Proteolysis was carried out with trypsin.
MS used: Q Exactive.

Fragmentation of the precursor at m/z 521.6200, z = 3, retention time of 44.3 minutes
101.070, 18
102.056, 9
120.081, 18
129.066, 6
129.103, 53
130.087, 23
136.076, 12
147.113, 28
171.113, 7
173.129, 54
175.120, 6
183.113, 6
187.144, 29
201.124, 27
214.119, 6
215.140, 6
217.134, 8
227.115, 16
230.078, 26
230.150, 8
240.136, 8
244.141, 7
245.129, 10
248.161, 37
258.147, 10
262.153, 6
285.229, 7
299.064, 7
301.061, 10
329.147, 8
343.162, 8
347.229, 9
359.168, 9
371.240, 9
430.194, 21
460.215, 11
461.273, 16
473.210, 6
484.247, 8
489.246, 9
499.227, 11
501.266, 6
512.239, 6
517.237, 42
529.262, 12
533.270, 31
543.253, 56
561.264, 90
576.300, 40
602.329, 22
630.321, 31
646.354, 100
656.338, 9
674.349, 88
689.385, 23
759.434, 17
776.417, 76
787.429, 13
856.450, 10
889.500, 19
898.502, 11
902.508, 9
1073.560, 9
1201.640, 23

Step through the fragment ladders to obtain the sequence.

Taking the precursor at m/z 521.6200 with its charge of 3+, we get a neutral mass of 1561.838 Da.

Series: y; read from: C-terminus; start: water plus a proton (19.018):
y1 147.113: +128.095 = K
y2 248.161: +101.048 = T
y3 347.229: +99.068 = V
y4 461.273: +114.044 = N
y5 576.300: +115.027 = D
y6 689.385: +113.085 = L/I
y7 776.417: +87.032 = S
y8 889.500: +113.083 = L/I
Interval from the last y ion to the full peptide (MH+): 673.35 = residues not identified by this step

b ladder as read from the N-terminus, with a proton (1.007) as the base:
b2 244.141: +243.134 = tentatively D + K, or R + S, order unknown
b3 359.168: +115.027 = D
b4 460.215: +101.047 = T
b5 561.264: +101.049 = T
b6 674.349: +113.085 = L/I
b7 787.429: +113.080 = L/I

The steps fix [243.134]DTTLLSLDNVTK, where a mass stands for residues that they leave open. Each L may be isoleucine.

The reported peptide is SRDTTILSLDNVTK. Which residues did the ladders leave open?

SR weighs 243.133, for the gap of 243.134.
Peptide mass: 1561.831 Da (calculated).

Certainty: very high, 99%
Peak identities: 147.113: y1+, 248.161: y2+, 347.229: y3+, 461.273: y4+, 576.300: y5+, 689.385: y6+, 776.417: y7+, 889.500: y8+, 244.141: b2+, 359.168: b3+, 460.215: b4+, 561.264: b5+, 674.349: b6+, 787.429: b7+, 129.103: y1-H2O+, 130.087: y1-NH3+, 230.150: y2-H2O+, 227.115: b2-NH3+, 543.253: b5-H2O+, 656.338: b6-H2O+, 856.450: b8-H2O+, 533.270: a5+, 646.354: a6+, 759.434: a7+, 173.129: internal LS-CO, 183.113: internal LS-H2O, 187.144: internal TI-CO, 201.124: internal LS, 214.119: internal NV, 215.140: internal TI, 230.078: internal DN, 329.147: internal DNV, 343.162: internal LDN, 430.194: internal SLDN